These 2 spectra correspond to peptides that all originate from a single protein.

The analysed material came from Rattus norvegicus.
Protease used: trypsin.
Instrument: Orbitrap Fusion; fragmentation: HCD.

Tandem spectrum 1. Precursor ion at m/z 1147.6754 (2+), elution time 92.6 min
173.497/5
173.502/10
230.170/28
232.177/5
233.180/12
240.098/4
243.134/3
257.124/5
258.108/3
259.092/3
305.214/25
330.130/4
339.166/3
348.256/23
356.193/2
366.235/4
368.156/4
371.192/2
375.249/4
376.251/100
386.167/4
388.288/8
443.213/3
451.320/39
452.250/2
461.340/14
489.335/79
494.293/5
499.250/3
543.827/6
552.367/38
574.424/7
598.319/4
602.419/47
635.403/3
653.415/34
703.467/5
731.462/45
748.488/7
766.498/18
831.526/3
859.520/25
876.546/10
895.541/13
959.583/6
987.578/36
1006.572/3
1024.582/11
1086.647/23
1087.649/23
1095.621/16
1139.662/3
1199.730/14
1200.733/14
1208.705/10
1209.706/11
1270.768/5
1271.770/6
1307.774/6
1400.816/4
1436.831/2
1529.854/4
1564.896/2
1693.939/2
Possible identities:
1. (+304.21)-AILEQQVLAEELTTK(+304.21) (99%)
Fragment matches: 240.10 [internal EQ-H2O]; 243.13 [internal LE]; 257.12 [internal QQ]; 258.11 [internal EQ]; 259.09 [internal EE]; 305.21 [whole tag]; 330.13 [internal AEE]; 348.26 [a1+]; 356.19 [internal QQV]; 368.16 [internal EQQ-H2O]; 371.19 [internal LEQ]; 376.25 [b1+]; 386.17 [internal EQQ]; 443.21 [internal LAEE]; 451.32 [y1+]; 461.34 [a2+]; 489.34 [b2+]; 499.25 [internal LEQQ]; 552.37 [y2+]; 574.42 [a3+]; 602.42 [b3+]; 635.40 [y3-H2O+]; 653.42 [y3+]; 703.47 [a4+]; 731.46 [b4+]; 748.49 [y4-H2O+]; 766.50 [y4+]; 831.53 [a5+]; 859.52 [b5+]; 895.54 [y5+]; 959.58 [a6+]; 987.58 [b6+]; 1006.57 [y6-H2O+]; 1024.58 [y6+]; 1086.65 [b7+]; 1087.65 [b7+ isotope]; 1095.62 [y7+]; 1199.73 [b8+]; 1200.73 [b8+ isotope]; 1208.71 [y8+]; 1209.71 [y8+ isotope]; 1270.77 [b9+]; 1271.77 [b9+ isotope]; 1307.77 [y9+]

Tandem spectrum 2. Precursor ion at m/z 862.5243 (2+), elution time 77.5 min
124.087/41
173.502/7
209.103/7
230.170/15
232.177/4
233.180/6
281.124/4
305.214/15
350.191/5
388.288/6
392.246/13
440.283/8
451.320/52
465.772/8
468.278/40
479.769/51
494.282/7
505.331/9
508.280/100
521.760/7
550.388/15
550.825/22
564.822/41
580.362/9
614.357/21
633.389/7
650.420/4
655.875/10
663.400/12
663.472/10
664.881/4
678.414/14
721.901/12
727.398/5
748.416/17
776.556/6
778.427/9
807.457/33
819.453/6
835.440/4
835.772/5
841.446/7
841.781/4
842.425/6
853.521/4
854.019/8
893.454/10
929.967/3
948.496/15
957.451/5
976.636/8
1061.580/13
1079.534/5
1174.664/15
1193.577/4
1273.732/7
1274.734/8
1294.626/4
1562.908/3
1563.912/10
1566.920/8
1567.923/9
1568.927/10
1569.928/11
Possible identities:
1. (+304.21)-SIQDAELLVK(+304.21) (99%)
Fragment matches: 305.21 [whole tag]; 392.25 [b1+]; 451.32 [y1+]; 505.33 [b2+]; 550.39 [y2+]; 633.39 [b3+]; 663.47 [y3+]; 748.42 [b4+]; 776.56 [y4+]; 819.45 [b5+]; 853.52 [precursor-H2O++]; 854.02 [precursor-NH3++]; 948.50 [b6+]; 976.64 [y6+]; 1061.58 [b7+]; 1174.66 [b8+]; 1273.73 [b9+]; 1274.73 [b9+ isotope]
Looks chimeric with: (+304.21)-YPIEHGIITNWDDM(+15.99)EK(+304.21) [z=3] - 580.36 [y2+]; 678.41 [b3+]; 727.40 [y3+]; 807.46 [b4+]; 842.43 [y4+]; 957.45 [y5+]

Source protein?
Microtubule-actin cross-linking factor 1 (Macf1, D3ZHV2).